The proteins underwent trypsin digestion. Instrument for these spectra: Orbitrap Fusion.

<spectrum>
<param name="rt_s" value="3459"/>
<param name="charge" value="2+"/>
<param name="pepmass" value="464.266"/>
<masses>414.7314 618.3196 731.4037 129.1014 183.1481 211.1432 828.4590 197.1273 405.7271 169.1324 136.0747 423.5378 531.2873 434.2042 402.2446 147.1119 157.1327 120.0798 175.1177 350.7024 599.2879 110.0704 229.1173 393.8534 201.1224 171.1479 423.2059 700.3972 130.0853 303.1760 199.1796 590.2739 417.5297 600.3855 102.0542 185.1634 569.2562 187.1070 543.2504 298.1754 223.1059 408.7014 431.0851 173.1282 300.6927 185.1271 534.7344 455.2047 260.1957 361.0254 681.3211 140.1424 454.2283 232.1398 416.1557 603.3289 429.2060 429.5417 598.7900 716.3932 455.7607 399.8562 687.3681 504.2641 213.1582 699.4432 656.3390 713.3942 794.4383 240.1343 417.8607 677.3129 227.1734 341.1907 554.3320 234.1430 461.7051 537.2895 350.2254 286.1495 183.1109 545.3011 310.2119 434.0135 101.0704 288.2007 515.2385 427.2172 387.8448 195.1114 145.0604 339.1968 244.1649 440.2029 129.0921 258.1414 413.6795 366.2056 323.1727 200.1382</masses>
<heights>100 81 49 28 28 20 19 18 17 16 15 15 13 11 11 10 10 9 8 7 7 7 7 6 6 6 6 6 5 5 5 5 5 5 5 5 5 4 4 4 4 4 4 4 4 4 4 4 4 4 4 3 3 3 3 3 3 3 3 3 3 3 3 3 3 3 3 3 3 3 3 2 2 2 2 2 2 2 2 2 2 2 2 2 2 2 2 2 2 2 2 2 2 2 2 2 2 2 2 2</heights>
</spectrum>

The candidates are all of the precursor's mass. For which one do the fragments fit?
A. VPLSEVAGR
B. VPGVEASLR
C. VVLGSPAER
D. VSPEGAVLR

A: VPLSEVAGR. Matching the b and y ions to the spectrum gives 12 for A, 7 for B, 3 for C and 5 for D.

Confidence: confident, 99%
Explained peaks: 102.0542 -> imm E, 169.1324 -> a2, 173.1282 -> int(LS-28), 175.1177 -> y1, 183.1109 -> int(LS-18), 183.1481 -> int(PL-28), 197.1273 -> b2, 201.1224 -> int(LS), 211.1432 -> int(PL), 229.1173 -> int(EV), 232.1398 -> y2, 286.1495 -> y3-17, 298.1754 -> int(PLS), 303.1760 -> y3, 310.2119 -> b3, 366.2056 -> y7^2, 402.2446 -> y4, 405.7271 -> y8-18^2, 414.7314 -> y8^2, 427.2172 -> int(PLSE), 531.2873 -> y5, 618.3196 -> y6, 713.3942 -> y7-18, 731.4037 -> y7, 828.4590 -> y8